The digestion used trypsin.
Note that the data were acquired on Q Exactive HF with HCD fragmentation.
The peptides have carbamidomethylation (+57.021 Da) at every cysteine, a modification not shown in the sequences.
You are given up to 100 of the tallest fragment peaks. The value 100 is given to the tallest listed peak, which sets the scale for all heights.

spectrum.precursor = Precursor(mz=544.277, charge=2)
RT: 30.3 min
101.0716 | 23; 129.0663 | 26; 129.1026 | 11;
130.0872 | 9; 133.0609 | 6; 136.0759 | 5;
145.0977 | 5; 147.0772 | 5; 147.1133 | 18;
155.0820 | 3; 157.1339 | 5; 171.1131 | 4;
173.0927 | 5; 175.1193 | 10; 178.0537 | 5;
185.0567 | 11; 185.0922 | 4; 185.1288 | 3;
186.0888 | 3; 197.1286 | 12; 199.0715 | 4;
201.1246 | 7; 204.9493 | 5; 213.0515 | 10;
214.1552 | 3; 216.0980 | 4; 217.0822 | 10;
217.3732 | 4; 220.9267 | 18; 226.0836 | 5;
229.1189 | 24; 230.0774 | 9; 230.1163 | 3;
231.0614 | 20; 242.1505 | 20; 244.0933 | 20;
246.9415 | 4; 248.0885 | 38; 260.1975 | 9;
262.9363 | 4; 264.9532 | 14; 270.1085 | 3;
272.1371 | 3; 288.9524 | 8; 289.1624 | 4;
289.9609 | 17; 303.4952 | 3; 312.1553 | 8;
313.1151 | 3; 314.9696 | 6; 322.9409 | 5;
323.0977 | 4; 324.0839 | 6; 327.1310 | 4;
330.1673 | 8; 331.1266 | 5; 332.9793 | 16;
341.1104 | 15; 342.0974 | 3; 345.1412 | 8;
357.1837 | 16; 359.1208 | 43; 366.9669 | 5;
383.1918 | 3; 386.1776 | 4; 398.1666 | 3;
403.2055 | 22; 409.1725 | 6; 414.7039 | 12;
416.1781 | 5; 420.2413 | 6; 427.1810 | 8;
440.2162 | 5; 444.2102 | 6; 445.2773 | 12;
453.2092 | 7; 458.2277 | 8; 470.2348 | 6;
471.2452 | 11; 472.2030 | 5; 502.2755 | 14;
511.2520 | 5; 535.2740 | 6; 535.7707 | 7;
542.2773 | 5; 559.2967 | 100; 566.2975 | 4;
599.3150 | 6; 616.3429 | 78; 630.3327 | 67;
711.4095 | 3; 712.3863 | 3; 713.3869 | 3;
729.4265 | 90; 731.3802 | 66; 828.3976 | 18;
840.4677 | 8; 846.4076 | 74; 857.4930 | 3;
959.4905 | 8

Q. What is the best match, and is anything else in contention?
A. GALDTAGVNNR - 90%

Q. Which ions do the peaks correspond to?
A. 175.1193 is y1, 289.1624 is y2, 403.2055 is y3, 502.2755 is y4, 559.2967 is y5, 630.3327 is y6, 731.3802 is y7, 846.4076 is y8, 959.4905 is y9, 129.0663 is b2, 242.1505 is b3, 458.2277 is b5, 272.1371 is y2-NH3, 386.1776 is y3-NH3, 828.3976 is y8-H2O, 414.7039 is y8-H2O²⁺, 471.2452 is y9-H2O²⁺, 440.2162 is b5-H2O, 511.2520 is b6-H2O, 101.0716 is a2, 214.1552 is a3, 535.2740 is parent-H2O²⁺, 535.7707 is parent-NH3²⁺, 145.0977 is int. TA-CO, 155.0820 is int. TA-H2O, 157.1339 is int. AL-CO, 173.0927 is int. TA, 185.1288 is int. AL, 199.0715 is int. DT-H2O, 201.1246 is int. LD-CO, 217.0822 is int. DT, 229.1189 is int. LD, 230.1163 is int. TAG, 312.1553 is int. LDT-H2O, 330.1673 is int. LDT, 345.1412 is int. DTAG